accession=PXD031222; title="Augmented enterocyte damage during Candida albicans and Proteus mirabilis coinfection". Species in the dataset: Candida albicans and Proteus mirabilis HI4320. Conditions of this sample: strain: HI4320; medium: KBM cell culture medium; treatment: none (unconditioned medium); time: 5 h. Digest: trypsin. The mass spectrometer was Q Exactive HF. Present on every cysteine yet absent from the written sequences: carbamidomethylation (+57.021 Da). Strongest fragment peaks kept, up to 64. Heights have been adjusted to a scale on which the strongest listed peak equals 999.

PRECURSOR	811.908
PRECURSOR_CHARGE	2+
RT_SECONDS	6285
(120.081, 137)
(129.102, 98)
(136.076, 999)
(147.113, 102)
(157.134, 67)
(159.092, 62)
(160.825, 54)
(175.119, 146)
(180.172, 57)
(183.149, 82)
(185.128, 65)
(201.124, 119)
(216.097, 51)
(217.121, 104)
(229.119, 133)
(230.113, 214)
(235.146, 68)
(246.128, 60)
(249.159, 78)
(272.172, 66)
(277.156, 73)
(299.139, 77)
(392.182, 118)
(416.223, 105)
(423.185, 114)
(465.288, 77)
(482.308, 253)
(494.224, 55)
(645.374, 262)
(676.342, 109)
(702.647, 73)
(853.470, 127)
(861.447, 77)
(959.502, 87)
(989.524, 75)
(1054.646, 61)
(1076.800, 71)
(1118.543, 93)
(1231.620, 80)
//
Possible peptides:
1. IDYLEQTDYPPLR	0.70
2. IDYLEQTDYPPIR	0.30
These differ only by I and L, which have the same mass.
Precursor neutral mass: 1621.801 Da
Fragment ions, taking the likeliest candidate:
y1: 175.119
y4: 482.308
y5: 645.374
y7: 861.447
y9: 1118.543
y10: 1231.620
b2: 229.119
b3: 392.182
y4-NH3: 465.288
a2: 201.124
internal QT: 230.113
internal YL-CO: 249.159
internal YL: 277.156
Y immonium: 136.076